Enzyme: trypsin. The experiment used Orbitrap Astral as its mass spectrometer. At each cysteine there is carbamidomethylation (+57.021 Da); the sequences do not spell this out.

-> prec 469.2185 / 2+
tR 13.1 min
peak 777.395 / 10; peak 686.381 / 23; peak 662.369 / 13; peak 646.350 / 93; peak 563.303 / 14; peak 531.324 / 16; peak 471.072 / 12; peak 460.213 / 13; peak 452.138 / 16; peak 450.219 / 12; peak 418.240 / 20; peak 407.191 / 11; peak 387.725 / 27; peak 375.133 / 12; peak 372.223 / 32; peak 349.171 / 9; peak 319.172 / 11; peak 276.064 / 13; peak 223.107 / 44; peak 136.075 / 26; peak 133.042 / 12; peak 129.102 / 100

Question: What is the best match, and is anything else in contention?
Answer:
1) CDVLTSDK: near certain

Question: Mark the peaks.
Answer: 129.102 y1-H2O; 563.303 y5; 662.369 y6; 460.213 precursor-H2O(2+); 276.064 b2; 133.042 a1; 450.219 y4; 375.133 b3; 777.395 y7; 349.171 y3

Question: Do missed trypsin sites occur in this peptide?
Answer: Zero.

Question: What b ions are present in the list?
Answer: b2 and b3.

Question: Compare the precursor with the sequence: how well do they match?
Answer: Calculated m/z 469.2184 implies an error of +0.2 ppm.